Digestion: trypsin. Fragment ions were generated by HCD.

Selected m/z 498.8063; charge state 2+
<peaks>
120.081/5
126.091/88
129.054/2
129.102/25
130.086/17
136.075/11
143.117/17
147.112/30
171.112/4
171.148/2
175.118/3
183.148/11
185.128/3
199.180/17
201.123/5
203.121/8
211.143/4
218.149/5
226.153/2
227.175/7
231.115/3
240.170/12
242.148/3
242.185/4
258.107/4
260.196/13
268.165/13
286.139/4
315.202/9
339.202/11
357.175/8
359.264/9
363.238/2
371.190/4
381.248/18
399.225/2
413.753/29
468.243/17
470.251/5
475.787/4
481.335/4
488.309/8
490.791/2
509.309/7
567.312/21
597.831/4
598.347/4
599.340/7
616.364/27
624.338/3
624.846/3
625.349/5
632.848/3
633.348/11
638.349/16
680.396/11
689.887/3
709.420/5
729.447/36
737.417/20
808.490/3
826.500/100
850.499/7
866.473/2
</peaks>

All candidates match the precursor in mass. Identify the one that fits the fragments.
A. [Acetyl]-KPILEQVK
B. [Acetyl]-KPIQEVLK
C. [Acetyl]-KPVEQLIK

Choice B ([Acetyl]-KPIQEVLK).

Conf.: high
Annotation:
  129.102 y1-H2O
  130.086 y1-NH3
  143.117 a1
  147.112 y1
  171.112 b1
  183.148 int. PI-CO
  211.143 int. PI
  240.170 a2
  242.148 int. IQ
  242.185 y2-H2O
  258.107 int. QE
  260.196 y2
  268.165 b2
  339.202 int. PIQ
  357.175 int. QEV
  359.264 y3
  363.238 b3-H2O
  371.190 int. IQE
  381.248 b3
  413.753 y7^2+
  468.243 int. PIQE
  488.309 y4
  509.309 b4
  567.312 int. PIQEV
  599.340 y5-NH3
  616.364 y5
  638.349 b5
  680.396 int. PIQEVL
  709.420 a6
  729.447 y6
  737.417 b6
  808.490 y7-H2O
  826.500 y7
  850.499 b7